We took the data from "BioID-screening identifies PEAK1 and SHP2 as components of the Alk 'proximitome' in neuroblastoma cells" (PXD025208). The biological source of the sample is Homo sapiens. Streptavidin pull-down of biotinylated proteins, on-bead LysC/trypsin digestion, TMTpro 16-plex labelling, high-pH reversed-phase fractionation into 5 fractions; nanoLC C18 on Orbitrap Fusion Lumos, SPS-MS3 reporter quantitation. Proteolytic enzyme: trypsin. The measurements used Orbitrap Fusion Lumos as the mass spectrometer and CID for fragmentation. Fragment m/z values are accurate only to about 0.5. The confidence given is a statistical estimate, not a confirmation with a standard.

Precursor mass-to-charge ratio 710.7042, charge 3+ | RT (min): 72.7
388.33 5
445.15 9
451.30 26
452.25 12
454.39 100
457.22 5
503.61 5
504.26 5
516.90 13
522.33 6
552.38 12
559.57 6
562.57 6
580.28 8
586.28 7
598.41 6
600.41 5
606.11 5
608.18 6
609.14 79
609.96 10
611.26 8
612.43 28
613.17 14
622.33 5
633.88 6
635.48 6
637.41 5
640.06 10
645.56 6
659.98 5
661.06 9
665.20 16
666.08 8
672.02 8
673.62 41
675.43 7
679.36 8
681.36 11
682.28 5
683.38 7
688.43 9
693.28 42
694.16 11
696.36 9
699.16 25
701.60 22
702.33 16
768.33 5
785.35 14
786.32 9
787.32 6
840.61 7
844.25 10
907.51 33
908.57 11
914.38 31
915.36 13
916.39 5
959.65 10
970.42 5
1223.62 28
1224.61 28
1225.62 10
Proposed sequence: QEDAPMIEPLVPEETK(tmtpro)
Est. probability: 99%
Mods: a TMTpro tag on K16
Precursor mass error: +1.0 ppm
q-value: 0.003
Protein match: Band 4.1-like protein 3 (EPB41L3, Q9Y2J2)
Location: 770-785
Taxon: Homo sapiens
Precursor neutral mass: 2129.091 Da
Peak labels:
y1 451.30
y2 552.38
y3 681.36
y5 907.51
y5 2+ 454.39
y8 2+ 609.14
y9 2+ 673.62
y12 2+ 844.25
b7 785.35
b8 914.38
b11 1223.62
b11 2+ 612.43
b12 2+ 661.06
b15 2+ 840.61
b7-NH3 768.33
y3 isotope 682.28
b7 isotope 786.32
y5 isotope 908.57
b8 isotope 915.36